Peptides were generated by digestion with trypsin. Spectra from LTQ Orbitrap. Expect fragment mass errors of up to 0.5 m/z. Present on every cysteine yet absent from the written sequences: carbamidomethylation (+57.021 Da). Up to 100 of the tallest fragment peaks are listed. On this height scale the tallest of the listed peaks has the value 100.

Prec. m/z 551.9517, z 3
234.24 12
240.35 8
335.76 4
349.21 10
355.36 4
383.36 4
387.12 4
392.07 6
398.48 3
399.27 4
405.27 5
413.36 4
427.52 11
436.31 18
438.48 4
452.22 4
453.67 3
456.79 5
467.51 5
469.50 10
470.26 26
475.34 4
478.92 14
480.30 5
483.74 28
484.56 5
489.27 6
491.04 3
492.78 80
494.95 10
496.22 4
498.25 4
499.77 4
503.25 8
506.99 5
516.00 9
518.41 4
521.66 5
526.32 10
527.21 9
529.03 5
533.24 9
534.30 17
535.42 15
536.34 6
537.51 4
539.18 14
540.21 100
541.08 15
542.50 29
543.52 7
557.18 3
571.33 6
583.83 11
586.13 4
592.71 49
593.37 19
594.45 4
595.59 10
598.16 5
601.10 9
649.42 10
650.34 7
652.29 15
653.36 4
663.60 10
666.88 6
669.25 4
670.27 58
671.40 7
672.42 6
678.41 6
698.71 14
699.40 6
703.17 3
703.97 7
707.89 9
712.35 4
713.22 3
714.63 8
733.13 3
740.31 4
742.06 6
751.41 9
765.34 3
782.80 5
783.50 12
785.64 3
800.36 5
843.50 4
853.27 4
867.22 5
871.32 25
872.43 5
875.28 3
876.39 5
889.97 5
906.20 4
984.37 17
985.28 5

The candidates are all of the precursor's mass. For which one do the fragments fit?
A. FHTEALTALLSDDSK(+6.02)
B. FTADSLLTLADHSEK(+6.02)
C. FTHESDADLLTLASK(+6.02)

A, that is, FHTEALTALLSDDSK(+6.02).

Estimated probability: 0.99
Fragment matches:
540.21 b10-18^2+ or y5-17
492.78 b9^2+
670.27 y6
592.71 b11^2+
483.74 b9-18^2+
470.26 y4
871.32 b8
436.31 b8^2+
984.37 b9
652.29 y6-18
539.18 y5-18
783.50 y7
583.83 b11-18^2+
751.41 b14^2+
707.89 b13^2+
240.35 y2
671.40 y6 iso1
985.28 b9 iso1
800.36 b7
872.43 b8 iso1
586.13 b5
557.18 y5